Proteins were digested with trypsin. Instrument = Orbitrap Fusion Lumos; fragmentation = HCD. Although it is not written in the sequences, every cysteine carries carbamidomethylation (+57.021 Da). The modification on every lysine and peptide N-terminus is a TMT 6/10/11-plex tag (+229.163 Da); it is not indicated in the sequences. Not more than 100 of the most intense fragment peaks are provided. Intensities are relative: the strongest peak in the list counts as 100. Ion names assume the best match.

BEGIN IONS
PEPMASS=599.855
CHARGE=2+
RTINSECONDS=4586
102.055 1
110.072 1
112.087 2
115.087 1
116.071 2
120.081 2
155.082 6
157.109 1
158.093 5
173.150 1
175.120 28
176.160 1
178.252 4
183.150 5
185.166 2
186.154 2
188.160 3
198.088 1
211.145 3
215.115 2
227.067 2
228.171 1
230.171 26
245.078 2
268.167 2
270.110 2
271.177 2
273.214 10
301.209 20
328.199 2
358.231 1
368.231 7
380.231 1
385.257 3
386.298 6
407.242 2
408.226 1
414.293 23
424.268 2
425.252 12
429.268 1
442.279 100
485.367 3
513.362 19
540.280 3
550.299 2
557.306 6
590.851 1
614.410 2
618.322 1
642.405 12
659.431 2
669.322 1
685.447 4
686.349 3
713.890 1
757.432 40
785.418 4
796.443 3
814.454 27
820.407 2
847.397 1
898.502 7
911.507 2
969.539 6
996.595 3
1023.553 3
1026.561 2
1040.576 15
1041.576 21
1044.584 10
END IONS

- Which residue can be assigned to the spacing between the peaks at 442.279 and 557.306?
  Spacing 115.027 -> aspartate (D), residue mass 115.027.

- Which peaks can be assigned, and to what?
  175.12: y1 +R
385.26: y3 +PL
442.28: y4 +G
557.31: y5 +D
686.35: y6 +E
785.42: y7 +V
898.50: y8 +L
301.21: b1 +A
414.29: b2 +L
513.36: b3 +V
642.41: b4 +E
757.43: b5 +D
814.45: b6 +G
911.51: b7 +P
157.11: y1-H2O
158.09: y1-NH3
271.18: y2-NH3
368.23: y3-NH3
424.27: y4-H2O
425.25: y4-NH3
540.28: y5-NH3
669.32: y6-NH3
796.44: b6-H2O
273.21: a1
386.30: a2
485.37: a3
614.41: a4
590.85: prec-H2O²⁺
155.08: internal GP
183.15: internal PL-CO
211.15: internal PL
227.07: internal ED-H2O
245.08: internal ED
268.17: internal GPL
270.11: internal DGP
102.06: imm E
112.09: imm R-NH3
230.17: whole tag

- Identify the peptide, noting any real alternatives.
  ALVEDGPLR (firm, 99%)

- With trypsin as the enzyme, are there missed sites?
  No missed cleavages.